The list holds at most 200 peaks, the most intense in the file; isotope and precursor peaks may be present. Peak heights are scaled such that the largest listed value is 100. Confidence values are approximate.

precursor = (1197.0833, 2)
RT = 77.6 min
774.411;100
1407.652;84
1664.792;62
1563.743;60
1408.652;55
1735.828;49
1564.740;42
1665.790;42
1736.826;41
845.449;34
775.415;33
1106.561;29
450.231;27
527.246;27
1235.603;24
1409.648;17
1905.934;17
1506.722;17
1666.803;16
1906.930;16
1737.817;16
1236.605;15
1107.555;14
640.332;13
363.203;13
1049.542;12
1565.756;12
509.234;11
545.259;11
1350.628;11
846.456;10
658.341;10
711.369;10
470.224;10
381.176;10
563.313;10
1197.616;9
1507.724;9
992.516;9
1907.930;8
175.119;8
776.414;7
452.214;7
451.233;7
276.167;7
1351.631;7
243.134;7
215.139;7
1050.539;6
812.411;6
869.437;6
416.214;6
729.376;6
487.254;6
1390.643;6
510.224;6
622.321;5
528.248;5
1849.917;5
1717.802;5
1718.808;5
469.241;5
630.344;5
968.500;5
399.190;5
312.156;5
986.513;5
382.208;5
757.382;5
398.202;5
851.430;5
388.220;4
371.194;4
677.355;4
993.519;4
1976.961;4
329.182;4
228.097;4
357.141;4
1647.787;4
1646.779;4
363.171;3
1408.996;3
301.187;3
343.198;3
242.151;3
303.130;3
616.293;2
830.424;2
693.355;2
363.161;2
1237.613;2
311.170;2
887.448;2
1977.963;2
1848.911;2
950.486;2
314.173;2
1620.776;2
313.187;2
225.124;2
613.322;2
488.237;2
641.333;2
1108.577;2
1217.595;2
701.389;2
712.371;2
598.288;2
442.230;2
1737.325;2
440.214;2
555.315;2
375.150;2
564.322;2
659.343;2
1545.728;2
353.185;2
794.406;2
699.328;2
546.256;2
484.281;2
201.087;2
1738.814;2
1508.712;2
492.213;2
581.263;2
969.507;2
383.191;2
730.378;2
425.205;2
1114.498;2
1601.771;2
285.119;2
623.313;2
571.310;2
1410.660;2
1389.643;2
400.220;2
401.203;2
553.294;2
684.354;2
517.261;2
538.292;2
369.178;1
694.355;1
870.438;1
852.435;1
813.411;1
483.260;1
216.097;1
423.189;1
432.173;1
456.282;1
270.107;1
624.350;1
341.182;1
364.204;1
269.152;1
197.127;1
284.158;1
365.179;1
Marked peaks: 175.119: y1, 276.167: y2, 363.203: y3, 450.231: y4, 563.313: y5, 677.355: y6, 774.411: y7, 845.449: y8, 992.516: y9, 1049.542: y10, 1106.561: y11, 1235.603: y12, 1350.628: y13, 1407.652: y14, 1506.722: y15, 1563.743: y16, 1664.792: y17, 1735.828: y18, 1848.911: y19, 1905.934: y20, 1976.961: y21, 243.134: b2, 488.237: b5, 545.259: b6, 658.341: b7, 729.376: b8, 830.424: b9, 887.448: b10, 986.513: b11, 757.382: y7-NH3, 1217.595: y12-H2O, 1389.643: y14-H2O, 1545.728: y16-H2O, 1646.779: y17-H2O, 1717.802: y18-H2O, 225.124: b2-H2O, 312.156: b3-H2O, 399.190: b4-H2O, 470.224: b5-H2O, 527.246: b6-H2O, 640.332: b7-H2O, 711.369: b8-H2O, 812.411: b9-H2O, 869.437: b10-H2O, 968.500: b11-H2O, 215.139: a2, 517.261: a6, 630.344: a7, 701.389: a8, 216.097: SAG internal, 242.151: AGL internal, 303.130: SSAG internal, 313.187: AGLA internal, 329.182: SAGL internal, 343.198: GLAT internal, 364.204: y3 isotope, 451.233: y4 isotope, 528.248: b6-H2O isotope, 564.322: y5 isotope, 641.333: b7-H2O isotope, 659.343: b7 isotope, 712.371: b8-H2O isotope, 730.378: b8 isotope, 775.415: y7 isotope, 776.414: y7 2nd isotope, 813.411: b9-H2O isotope, 846.456: y8 isotope, 870.438: b10-H2O isotope, 969.507: b11-H2O isotope, 993.519: y9 isotope, 1050.539: y10 isotope, 1107.555: y11 isotope, 1236.605: y12 isotope, 1237.613: y12 2nd isotope, 1351.631: y13 isotope, 1408.652: y14 isotope, 1409.648: y14 2nd isotope, 1410.660: y14 3rd isotope, 1507.724: y15 isotope, 1564.740: y16 isotope, 1565.756: y16 2nd isotope, 1647.787: y17-H2O isotope, 1665.790: y17 isotope, 1666.803: y17 2nd isotope, 1718.808: y18-H2O isotope, 1736.826: y18 isotope, 1737.817: y18 2nd isotope, 1738.814: y18 3rd isotope, 1906.930: y20 isotope, 1907.930: y20 2nd isotope, 1977.963: y21 isotope
Assignment: ELSSAGLATGVGDEGGFAPNLSSTR 99%
Chemical formula: C100H161N29O39
Theoretical neutral mass: 2392.1506 Da
Mass error: +0.6 ppm
Backbone bonds with an ion: 22 of 24
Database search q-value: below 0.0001
Protein's organism: Paracoccus denitrificans
Residues whose order the peaks leave open: E1-L2

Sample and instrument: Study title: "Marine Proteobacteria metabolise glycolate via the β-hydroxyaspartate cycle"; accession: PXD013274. The origin of the sample is Paracoccus denitrificans PD1222. Digestion was done with trypsin. The mass spectrometer was Q Exactive.